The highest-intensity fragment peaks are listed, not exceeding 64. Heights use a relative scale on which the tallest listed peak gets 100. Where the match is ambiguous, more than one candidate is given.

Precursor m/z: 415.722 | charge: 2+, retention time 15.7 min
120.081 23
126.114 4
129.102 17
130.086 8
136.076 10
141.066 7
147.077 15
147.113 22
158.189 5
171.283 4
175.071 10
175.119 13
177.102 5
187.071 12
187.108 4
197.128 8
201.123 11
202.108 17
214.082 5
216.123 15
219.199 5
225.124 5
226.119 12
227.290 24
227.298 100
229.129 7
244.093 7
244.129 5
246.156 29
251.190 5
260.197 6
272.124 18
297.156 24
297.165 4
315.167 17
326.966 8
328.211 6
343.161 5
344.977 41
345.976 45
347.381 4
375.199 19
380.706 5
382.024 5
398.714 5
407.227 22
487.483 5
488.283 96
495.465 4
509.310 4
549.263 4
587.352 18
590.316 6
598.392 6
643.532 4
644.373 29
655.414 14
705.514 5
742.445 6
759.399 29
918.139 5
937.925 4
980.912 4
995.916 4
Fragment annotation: 175.119 y1 +R | 246.156 y2 +A | 375.199 y3 +E | 488.283 y4 +L | 587.352 y5 +V | 644.373 y6 +G | 759.399 y7 +N(+0.98) | 187.071 b2 +AN(+0.98) | 244.093 b3 +G | 343.161 b4 +V | 229.129 y2-NH3 | 315.167 a4 | 272.124 int(N(+0.98)GV)
Peptide: AN(+0.98)GVLEAR
ID confidence: very high, 99%
Could also be: none
Elemental formula: C34H59N11O13
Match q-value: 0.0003
From protein: Choline transporter-like protein 2 (SLC44A2, Q8IWA5)
Residues: 211-218
Species: Homo sapiens
Precursor neutral mass: 829.429 Da
Residues the ladder does not order: none

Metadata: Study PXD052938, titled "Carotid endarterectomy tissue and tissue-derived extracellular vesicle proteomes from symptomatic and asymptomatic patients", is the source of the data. The analysed material came from Homo sapiens. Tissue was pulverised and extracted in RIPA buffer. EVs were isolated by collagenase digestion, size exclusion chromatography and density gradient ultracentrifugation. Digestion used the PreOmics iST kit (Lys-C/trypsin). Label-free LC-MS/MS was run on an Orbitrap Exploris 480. The protease here was trypsin. Instrument = Orbitrap Exploris 480; fragmentation = HCD.